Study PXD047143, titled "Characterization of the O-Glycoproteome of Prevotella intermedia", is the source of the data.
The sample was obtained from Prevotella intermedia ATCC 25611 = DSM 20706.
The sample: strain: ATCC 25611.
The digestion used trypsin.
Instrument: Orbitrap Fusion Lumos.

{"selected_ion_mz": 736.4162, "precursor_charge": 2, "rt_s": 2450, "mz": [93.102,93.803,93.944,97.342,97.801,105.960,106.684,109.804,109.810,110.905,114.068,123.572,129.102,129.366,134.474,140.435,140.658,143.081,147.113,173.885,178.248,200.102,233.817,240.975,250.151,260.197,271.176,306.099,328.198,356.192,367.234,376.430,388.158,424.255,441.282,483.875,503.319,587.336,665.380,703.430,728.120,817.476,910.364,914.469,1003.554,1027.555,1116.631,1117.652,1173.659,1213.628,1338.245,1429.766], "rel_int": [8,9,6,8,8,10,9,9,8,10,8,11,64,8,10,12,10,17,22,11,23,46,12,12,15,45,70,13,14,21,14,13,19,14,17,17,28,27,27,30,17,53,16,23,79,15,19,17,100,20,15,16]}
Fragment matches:
129.102	y1-H2O
143.081	b2
147.113	y1
200.102	b3
260.197	y2
328.198	a5
356.192	b5
388.158	WNS internal
503.319	y4
587.336	y10++
665.380	y12++
703.430	y6
817.476	y7
1003.554	y8
1116.631	y9
1173.659	y10
Proposed peptide: AAGVGLWNSIKDLK
Estimated probability: 50%
Could also be: AAGVGIWNSIKDLK 50%
Neutral mass: 1470.818 Da